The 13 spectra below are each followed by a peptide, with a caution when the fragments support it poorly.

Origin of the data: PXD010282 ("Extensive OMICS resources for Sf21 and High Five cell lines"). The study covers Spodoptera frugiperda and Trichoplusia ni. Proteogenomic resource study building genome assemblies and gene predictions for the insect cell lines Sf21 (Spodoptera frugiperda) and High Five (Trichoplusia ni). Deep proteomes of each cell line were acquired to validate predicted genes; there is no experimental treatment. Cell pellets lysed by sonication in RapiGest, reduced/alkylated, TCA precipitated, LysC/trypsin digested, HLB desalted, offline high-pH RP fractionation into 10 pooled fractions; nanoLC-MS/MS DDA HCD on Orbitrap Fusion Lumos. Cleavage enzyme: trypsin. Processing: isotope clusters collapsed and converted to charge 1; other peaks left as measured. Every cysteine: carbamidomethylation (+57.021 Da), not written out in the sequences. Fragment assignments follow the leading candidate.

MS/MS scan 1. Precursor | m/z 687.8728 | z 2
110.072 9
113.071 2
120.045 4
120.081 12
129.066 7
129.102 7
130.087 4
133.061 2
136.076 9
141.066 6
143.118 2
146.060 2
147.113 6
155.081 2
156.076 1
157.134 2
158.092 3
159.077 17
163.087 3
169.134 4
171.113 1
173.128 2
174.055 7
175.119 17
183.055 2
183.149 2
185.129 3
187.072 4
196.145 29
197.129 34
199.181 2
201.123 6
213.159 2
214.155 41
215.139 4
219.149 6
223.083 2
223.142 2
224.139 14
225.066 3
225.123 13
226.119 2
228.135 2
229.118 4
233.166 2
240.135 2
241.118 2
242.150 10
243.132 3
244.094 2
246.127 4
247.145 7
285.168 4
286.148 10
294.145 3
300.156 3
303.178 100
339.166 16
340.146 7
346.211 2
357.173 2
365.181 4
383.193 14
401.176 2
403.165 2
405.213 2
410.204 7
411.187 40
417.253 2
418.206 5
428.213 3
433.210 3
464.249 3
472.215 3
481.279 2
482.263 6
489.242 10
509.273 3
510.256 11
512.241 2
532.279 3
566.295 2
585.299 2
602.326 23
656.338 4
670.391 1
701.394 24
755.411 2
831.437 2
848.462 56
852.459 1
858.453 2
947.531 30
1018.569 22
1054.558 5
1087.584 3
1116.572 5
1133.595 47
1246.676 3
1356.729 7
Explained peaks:
175.119,y1+
303.178,y2+
418.206,y3+
489.242,y4+
602.326,y5+
701.394,y6+
848.462,y7+
947.531,y8+
1018.569,y9+
1133.595,y10+
1246.676,y11+
242.150,b2+
357.173,b3+
428.213,b4+
158.092,y1-NH3+
285.168,y2-H2O+
286.148,y2-NH3+
401.176,y3-NH3+
472.215,y4-NH3+
585.299,y5-NH3+
831.437,y7-NH3+
1116.572,y10-NH3+
224.139,b2-H2O+
225.123,b2-NH3+
339.166,b3-H2O+
410.204,b4-H2O+
411.187,b4-NH3+
509.273,b5-H2O+
510.256,b5-NH3+
656.338,b6-H2O+
755.411,b7-H2O+
1054.558,b10-H2O+
214.155,a2+
143.118,int. AV-CO
157.134,int. LA-CO
159.077,int. N(+0.98)A-CO
171.113,int. AV
185.129,int. LA
187.072,int. N(+0.98)A
201.123,int. LN(+0.98)-CO
213.159,int. VL
219.149,int. VF-CO
229.118,int. LN(+0.98)
244.094,int. DQ
247.145,int. VF
300.156,int. LN(+0.98)A
346.211,int. VFV
417.253,int. AVFV
433.210,int. N(+0.98)AVF
120.081,imm. F
Matches:
#1 QLN(+0.98)AVFVLADQR | 99%
Mods: deamidation on N3
Formula: C61H99N17O19
Precursor neutral mass: 1373.731 Da

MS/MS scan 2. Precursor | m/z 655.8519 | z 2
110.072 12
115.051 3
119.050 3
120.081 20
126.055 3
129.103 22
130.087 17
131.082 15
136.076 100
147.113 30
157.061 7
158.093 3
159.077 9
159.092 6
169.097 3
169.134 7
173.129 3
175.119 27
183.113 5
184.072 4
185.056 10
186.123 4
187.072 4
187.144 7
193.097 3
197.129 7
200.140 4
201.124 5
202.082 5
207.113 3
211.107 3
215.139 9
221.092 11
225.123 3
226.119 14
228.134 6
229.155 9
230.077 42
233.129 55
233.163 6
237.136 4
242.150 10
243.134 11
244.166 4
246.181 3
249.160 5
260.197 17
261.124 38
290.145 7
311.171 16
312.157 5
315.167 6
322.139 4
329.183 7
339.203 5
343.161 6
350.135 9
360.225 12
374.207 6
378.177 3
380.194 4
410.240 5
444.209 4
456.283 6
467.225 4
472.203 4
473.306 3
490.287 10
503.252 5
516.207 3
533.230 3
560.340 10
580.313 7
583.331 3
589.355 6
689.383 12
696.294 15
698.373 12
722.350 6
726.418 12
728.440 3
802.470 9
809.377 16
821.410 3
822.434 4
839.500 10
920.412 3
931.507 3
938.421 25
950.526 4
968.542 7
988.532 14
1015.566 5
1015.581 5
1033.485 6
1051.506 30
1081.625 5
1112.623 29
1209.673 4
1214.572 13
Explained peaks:
147.113,y1+
260.197,y2+
490.287,y4+
589.355,y5+
726.418,y6+
839.500,y7+
968.542,y8+
1081.625,y9+
230.077,b2+
343.161,b3+
472.203,b4+
722.350,b6+
821.410,b7+
1051.506,b9+
129.103,y1-H2O+
130.087,y1-NH3+
950.526,y8-H2O+
202.082,a2+
315.167,a3+
444.209,a4+
380.194,int. ELH
467.225,int. HVTE
110.072,imm. H
Matches:
#1 NN(+0.98)LELHVTEIK | 60%
#2 N(+0.98)NLELHVTEIK | 40%
The peaks do not settle the modification site.
Precursor neutral mass: 1309.689 Da

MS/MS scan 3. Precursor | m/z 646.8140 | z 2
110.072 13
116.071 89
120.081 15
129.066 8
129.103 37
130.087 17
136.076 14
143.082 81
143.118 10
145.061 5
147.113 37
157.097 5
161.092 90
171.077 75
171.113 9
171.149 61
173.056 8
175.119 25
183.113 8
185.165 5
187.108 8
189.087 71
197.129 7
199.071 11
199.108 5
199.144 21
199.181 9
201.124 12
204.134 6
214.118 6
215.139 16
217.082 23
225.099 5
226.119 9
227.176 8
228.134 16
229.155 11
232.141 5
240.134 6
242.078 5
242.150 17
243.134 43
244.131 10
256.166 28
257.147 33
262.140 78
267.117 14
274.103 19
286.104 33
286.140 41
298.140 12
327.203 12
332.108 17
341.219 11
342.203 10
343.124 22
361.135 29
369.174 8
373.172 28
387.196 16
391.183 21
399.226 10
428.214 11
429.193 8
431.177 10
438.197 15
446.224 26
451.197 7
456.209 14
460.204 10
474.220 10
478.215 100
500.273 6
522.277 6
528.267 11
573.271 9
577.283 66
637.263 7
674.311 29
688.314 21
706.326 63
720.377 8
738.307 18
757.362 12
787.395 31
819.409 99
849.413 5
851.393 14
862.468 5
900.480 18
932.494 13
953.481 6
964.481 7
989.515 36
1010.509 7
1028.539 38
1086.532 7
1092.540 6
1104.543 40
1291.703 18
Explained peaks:
147.113,y1+
262.140,y2+
391.183,y3+
478.215,y4+
577.283,y5+
706.326,y6+
819.409,y7+
932.494,y8+
989.515,y9+
1104.543,y10+
189.087,b2+
361.135,b4+
474.220,b5+
129.103,y1-H2O+
130.087,y1-NH3+
244.131,y2-H2O+
373.172,y3-H2O+
460.204,y4-H2O+
688.314,y6-H2O+
1086.532,y10-H2O+
171.077,b2-H2O+
286.104,b3-H2O+
343.124,b4-H2O+
456.209,b5-H2O+
161.092,a2+
446.224,a5+
143.118,int. GL-CO
145.061,int. N(+0.98)G-CO
171.113,int. GL
173.056,int. N(+0.98)G
187.108,int. VS
199.071,int. TN(+0.98)-H2O
199.181,int. LL-CO
215.139,int. LE-CO
217.082,int. TN(+0.98)
227.176,int. LL
243.134,int. LE
274.103,int. TN(+0.98)G
286.140,int. N(+0.98)GL
332.108,int. SED
342.203,int. LEV
399.226,int. N(+0.98)GLL
431.177,int. VSED
Matches:
#1 STN(+0.98)GLLEVSEDK | 99%
Mods: deamidation on N3
Formula: C53H89N13O24
Precursor neutral mass: 1291.613 Da

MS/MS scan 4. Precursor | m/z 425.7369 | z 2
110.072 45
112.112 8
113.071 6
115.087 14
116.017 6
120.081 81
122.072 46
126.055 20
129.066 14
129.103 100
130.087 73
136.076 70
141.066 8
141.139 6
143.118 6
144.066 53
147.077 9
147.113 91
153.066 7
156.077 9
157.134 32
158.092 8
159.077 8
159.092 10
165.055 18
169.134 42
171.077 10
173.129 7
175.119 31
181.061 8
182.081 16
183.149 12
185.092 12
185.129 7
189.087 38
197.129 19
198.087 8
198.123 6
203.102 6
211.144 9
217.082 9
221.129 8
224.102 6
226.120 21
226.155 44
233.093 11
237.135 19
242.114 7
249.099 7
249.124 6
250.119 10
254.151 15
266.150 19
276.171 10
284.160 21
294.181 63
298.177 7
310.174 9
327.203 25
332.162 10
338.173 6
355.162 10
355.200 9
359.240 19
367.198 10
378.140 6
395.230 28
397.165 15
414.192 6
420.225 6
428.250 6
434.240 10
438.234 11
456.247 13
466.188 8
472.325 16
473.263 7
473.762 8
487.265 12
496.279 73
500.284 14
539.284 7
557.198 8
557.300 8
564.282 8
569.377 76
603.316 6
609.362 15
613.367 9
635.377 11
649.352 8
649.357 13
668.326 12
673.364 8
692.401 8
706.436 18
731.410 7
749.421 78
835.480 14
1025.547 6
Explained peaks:
147.113,y1+
294.181,y2+
395.230,y3+
496.279,y4+
609.362,y5+
692.401,y6+
749.421,y7+
159.077,b2+
242.114,b3+
355.200,b4+
456.247,b5+
557.300,b6+
129.103,y1-H2O+
130.087,y1-NH3+
276.171,y2-H2O+
731.410,y7-H2O+
141.066,b2-H2O+
224.102,b3-H2O+
438.234,b5-H2O+
539.284,b6-H2O+
327.203,a4+
428.250,a5+
254.151,int. GT(-18.01)I
298.177,int. T(-18.01)IT
120.081,imm. F
Matches:
#1 TGT(-18.01)ITTFK | 90%
Mods: dehydration on T3
Formula: C39H63N9O12
Precursor neutral mass: 849.459 Da

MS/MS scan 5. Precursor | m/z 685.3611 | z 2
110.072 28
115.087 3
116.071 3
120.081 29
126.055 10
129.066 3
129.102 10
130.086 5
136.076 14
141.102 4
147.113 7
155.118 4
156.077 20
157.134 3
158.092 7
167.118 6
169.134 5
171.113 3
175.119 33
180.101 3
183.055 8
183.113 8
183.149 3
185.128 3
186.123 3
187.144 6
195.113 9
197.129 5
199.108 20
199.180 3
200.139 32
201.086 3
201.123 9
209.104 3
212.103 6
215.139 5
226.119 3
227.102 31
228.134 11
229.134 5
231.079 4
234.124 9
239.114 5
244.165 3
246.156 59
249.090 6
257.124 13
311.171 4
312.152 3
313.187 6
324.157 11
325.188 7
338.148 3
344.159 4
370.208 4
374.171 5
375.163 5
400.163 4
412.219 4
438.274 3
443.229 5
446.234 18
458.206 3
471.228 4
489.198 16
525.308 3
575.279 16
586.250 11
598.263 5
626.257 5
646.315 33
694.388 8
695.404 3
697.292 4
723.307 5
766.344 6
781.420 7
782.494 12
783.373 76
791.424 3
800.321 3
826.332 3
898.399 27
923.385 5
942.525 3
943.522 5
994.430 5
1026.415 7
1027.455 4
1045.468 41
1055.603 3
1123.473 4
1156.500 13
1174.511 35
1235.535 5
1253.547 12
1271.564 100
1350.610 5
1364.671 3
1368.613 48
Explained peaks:
156.077,y1+
257.124,y2+
370.208,y3+
694.388,y6+
781.420,y7+
228.134,b2+
239.114,y2-H2O+
311.171,b3-CH4SO+
412.219,b4-CH4SO+
458.206,b4-H2O+
200.139,a2+
110.072,imm. H
Matches:
#1 NIM(+15.99)TLSPNLLTH | 70%
Precursor neutral mass: 1368.708 Da

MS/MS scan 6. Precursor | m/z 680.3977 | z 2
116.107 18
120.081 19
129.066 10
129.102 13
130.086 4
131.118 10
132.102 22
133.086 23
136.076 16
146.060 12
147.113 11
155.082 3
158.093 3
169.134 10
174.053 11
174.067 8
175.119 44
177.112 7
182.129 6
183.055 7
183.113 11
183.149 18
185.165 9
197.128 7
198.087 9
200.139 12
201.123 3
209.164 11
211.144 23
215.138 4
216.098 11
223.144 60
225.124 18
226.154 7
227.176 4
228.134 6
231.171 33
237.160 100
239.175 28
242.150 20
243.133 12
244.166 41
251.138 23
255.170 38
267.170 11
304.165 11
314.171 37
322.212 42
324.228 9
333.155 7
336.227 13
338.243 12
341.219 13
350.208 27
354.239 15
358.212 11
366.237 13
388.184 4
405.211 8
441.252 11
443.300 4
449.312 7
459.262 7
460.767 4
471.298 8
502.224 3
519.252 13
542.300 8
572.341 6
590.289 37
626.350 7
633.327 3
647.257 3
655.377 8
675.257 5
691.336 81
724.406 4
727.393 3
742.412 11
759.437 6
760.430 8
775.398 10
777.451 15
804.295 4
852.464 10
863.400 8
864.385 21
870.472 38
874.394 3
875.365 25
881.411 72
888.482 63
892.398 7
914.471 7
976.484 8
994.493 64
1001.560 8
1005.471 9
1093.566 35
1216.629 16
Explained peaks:
132.102,y1+
231.171,y2+
211.144,b2+
324.228,b3+
471.298,b4+
572.341,b5+
760.430,b7+
888.482,b8+
1001.560,b9+
341.219,y3-H2O+
655.377,b6-H2O+
742.412,b7-H2O+
870.472,b8-H2O+
183.149,a2+
443.300,a4+
120.081,imm. F
Matches:
#1 LPLFTTSQIQVL | 99%
Mods: none
Formula: C64H106N14O18
Precursor neutral mass: 1358.781 Da

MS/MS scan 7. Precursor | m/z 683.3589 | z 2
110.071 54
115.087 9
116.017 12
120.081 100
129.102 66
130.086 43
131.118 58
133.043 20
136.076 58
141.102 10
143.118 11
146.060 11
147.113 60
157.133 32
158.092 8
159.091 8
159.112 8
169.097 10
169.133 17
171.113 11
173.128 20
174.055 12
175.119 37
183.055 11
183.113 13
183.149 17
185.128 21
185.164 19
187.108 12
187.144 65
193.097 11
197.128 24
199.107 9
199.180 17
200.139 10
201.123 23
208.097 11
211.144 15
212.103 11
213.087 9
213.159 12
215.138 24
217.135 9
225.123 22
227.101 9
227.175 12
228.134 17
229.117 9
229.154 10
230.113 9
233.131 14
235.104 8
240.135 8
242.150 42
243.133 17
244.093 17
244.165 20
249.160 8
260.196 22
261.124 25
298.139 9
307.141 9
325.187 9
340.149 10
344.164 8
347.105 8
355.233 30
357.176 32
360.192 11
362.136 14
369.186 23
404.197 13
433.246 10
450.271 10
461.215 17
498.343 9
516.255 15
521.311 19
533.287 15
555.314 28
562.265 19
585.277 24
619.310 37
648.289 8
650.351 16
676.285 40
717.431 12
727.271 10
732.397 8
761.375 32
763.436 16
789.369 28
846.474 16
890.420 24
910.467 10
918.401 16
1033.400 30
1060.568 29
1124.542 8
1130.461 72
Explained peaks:
147.113,y1+
260.196,y2+
450.271,y3+
521.311,y4+
650.351,y5+
763.436,y6+
910.467,y7+
242.150,b2+
357.176,b3+
129.102,y1-H2O+
130.086,y1-NH3+
433.246,y3-NH3+
846.474,y7-CH4SO+
1060.568,y9-CH4SO+
225.123,b2-NH3+
340.149,b3-NH3+
159.091,imm. W
Matches:
#1 LQDVM(+15.99)LEAW(+3.99)LK | 90%
Mods: oxidation on M5 and oxidation to kynurenine on W9
Formula: C61H100N14O19S
Precursor neutral mass: 1364.703 Da

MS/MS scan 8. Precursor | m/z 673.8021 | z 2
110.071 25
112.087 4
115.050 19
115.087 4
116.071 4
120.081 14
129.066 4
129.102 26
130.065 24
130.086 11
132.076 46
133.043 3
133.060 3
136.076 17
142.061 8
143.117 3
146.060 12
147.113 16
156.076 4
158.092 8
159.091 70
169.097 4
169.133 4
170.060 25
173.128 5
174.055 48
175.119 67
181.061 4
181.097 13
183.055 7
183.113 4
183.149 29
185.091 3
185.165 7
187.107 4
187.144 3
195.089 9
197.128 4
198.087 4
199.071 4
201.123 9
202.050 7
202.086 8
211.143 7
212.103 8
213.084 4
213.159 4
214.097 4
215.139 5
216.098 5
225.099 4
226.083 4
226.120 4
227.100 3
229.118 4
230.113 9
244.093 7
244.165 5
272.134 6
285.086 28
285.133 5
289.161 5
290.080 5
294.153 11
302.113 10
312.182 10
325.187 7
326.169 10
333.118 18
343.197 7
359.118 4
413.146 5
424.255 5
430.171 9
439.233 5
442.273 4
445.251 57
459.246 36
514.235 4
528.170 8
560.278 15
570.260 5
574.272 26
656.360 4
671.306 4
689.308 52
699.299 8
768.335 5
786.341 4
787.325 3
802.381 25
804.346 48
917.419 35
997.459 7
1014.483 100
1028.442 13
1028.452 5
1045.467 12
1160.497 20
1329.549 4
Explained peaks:
175.119,y1+
289.161,y2+
445.251,y4+
560.278,y5+
804.346,y7+
1014.483,y9+
333.118,b2+
430.171,b3+
787.325,b6+
158.092,y1-NH3+
272.134,y2-NH3+
671.306,y6-H2O+
786.341,y7-H2O+
997.459,y9-NH3+
413.146,b3-NH3+
326.169,int. PID
112.087,imm. R-NH3
159.091,imm. W
Matches:
#1 NW(+31.99)PIDEDGVNR | 90%
Mods: dioxidation on W2
Formula: C56H83N17O22
Precursor neutral mass: 1345.590 Da

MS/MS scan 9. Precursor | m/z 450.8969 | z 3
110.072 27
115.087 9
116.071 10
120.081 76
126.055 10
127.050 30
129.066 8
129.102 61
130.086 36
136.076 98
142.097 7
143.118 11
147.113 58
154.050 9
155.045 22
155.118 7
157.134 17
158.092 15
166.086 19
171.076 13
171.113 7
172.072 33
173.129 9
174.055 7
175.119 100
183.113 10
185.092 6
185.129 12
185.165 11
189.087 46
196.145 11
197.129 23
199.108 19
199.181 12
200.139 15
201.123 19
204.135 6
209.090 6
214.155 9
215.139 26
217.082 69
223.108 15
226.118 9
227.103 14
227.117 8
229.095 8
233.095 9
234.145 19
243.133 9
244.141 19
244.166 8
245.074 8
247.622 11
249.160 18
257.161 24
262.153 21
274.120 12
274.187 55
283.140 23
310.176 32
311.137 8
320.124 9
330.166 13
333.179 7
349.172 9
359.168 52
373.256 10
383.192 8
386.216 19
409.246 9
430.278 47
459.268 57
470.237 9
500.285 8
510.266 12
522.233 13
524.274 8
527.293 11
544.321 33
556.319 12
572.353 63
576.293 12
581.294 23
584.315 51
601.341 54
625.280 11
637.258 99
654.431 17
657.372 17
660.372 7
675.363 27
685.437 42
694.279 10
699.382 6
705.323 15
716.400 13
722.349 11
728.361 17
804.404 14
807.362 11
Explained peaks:
175.119,y1+
274.187,y2+
373.256,y3+
430.278,y4+
544.321,y5+
601.341,y6+
244.141,b2+
359.168,b3+
522.233,b4+
637.258,b5+
807.362,b7+
158.092,y1-NH3+
257.161,y2-NH3+
527.293,y5-NH3+
584.315,y6-NH3+
227.117,b2-NH3+
229.095,int. GNG
136.076,imm. Y
Matches:
#1 SRN(+0.98)YDLGNGVVR | 99%
Mods: deamidation on N3
Formula: C56H91N19O20
Precursor neutral mass: 1349.669 Da

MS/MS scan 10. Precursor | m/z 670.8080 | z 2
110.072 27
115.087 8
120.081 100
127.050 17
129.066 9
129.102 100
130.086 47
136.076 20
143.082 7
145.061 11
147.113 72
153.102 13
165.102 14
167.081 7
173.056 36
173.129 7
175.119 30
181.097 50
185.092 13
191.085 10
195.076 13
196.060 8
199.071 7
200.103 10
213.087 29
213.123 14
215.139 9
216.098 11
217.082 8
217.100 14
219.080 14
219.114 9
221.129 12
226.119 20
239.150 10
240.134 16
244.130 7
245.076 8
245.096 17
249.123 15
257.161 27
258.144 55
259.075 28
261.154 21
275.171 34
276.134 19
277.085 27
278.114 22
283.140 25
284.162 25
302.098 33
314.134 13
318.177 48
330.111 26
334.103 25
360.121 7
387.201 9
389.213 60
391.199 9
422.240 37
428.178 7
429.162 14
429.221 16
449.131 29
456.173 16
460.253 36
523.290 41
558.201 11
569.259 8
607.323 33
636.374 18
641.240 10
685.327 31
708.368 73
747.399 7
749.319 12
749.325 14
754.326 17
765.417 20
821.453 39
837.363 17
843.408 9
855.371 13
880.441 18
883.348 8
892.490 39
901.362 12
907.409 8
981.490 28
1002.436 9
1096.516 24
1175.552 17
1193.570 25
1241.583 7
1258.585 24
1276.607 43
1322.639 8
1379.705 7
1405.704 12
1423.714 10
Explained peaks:
147.113,y1+
275.171,y2+
422.240,y3+
523.290,y4+
636.374,y5+
765.417,y6+
880.441,y7+
981.490,y8+
1096.516,y9+
1193.570,y10+
245.096,b2+
360.121,b3+
129.102,y1-H2O+
130.086,y1-NH3+
257.161,y2-H2O+
258.144,y2-NH3+
747.399,y6-H2O+
1175.552,y10-H2O+
181.097,b2-CH4SO+
641.240,b6-CH4SO+
754.326,b7-CH4SO+
855.371,b8-CH4SO+
901.362,b8-H2O+
1002.436,b9-CH4SO+
217.100,a2+
314.134,int. PDT
429.162,int. PDTD
558.201,int. PDTDE
120.081,imm. F
Matches:
#1 M(+15.99)PDTDELTFQK | 75%
Precursor neutral mass: 1339.601 Da

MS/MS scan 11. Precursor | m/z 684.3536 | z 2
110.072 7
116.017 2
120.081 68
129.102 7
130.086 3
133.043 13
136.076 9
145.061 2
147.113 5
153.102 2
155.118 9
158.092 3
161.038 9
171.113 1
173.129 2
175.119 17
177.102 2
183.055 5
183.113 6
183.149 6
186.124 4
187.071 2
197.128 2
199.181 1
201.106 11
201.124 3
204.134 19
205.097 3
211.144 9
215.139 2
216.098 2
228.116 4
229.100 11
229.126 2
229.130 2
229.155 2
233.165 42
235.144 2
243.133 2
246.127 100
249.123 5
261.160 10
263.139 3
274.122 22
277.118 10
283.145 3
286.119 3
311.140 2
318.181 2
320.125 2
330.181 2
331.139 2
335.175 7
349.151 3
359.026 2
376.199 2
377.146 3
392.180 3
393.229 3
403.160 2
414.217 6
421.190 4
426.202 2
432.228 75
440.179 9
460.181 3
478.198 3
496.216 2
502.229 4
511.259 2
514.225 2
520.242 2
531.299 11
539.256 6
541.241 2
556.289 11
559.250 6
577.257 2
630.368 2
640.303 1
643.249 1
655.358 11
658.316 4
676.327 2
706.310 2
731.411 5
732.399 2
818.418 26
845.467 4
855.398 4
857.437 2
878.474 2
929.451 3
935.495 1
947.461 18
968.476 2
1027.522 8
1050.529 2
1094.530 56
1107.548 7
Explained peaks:
147.113,y1+
204.134,y2+
335.175,y3+
432.228,y4+
531.299,y5+
630.368,y6+
731.411,y7+
878.474,y8+
935.495,y9+
1050.529,y10+
1107.548,y11+
261.160,b2+
318.181,b3+
129.102,y1-H2O+
130.086,y1-NH3+
186.124,y2-H2O+
414.217,y4-H2O+
233.165,a2+
320.125,int. FGN(+0.98)
377.146,int. FGN(+0.98)G
120.081,imm. F
Matches:
#1 IFGN(+0.98)GFTVVPMGK | 99%
Mods: deamidation on N4
Formula: C64H98N14O17S
Precursor neutral mass: 1366.693 Da

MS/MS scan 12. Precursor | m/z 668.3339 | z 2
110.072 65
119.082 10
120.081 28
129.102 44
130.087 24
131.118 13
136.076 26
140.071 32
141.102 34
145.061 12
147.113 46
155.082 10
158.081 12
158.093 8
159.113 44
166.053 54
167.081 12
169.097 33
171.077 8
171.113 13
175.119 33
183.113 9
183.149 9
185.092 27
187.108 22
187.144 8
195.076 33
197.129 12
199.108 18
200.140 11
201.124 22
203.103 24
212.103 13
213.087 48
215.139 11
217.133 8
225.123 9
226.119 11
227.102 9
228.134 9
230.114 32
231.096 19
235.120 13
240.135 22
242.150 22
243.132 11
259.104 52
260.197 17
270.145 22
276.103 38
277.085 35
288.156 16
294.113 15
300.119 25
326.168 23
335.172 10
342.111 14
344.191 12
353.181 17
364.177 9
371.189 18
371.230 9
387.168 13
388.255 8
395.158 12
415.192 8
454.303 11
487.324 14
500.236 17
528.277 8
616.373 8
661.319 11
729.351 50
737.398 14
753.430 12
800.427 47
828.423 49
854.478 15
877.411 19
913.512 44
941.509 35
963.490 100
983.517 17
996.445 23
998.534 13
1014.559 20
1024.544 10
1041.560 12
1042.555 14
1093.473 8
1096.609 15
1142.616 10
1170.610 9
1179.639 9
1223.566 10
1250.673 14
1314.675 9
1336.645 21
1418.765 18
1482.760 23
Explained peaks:
166.053,y1+
294.113,y2+
395.158,y3+
415.192,b3+
528.277,b4+
729.351,b6+
828.423,b7+
941.509,b8+
1042.555,b9+
1170.610,b10+
230.114,y2-CH4SO+
276.103,y2-H2O+
277.085,y2-NH3+
1024.544,b9-H2O+
800.427,a7+
913.512,a8+
1014.559,a9+
1142.616,a10+
Matches:
#1 REELSNVLTQM(+15.99) | 90%
Mods: oxidation on M11
Formula: C54H94N16O21S
Precursor neutral mass: 1334.653 Da

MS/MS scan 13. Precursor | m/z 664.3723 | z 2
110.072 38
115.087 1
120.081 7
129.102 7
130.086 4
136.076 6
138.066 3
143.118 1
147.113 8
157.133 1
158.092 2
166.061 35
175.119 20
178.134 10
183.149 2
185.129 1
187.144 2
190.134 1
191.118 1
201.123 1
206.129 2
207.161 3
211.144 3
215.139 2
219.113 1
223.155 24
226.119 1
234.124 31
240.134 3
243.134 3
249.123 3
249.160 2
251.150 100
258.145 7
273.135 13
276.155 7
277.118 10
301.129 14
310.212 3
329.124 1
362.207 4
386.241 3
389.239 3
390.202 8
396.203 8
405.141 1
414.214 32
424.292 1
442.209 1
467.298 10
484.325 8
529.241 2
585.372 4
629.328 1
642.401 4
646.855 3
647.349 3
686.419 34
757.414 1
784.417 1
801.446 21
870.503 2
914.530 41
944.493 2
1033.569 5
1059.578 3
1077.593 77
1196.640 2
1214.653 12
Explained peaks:
175.119,y1+
484.325,y4+
585.372,y5+
686.419,y6+
801.446,y7+
914.530,y8+
1077.593,y9+
1214.653,y10+
251.150,b2+
414.214,b3+
158.092,y1-NH3+
467.298,y4-NH3+
784.417,y7-NH3+
1059.578,y9-H2O+
1196.640,y10-H2O+
396.203,b3-H2O+
223.155,a2+
183.149,int. PL-CO
211.144,int. PL
273.135,int. HY-CO
301.129,int. HY
310.212,int. PLV
529.241,int. HYLD
110.072,imm. H
136.076,imm. Y
Matches:
#1 LHYLDTTPLVR | 99%
Mods: none
Formula: C61H98N16O17
Precursor neutral mass: 1326.730 Da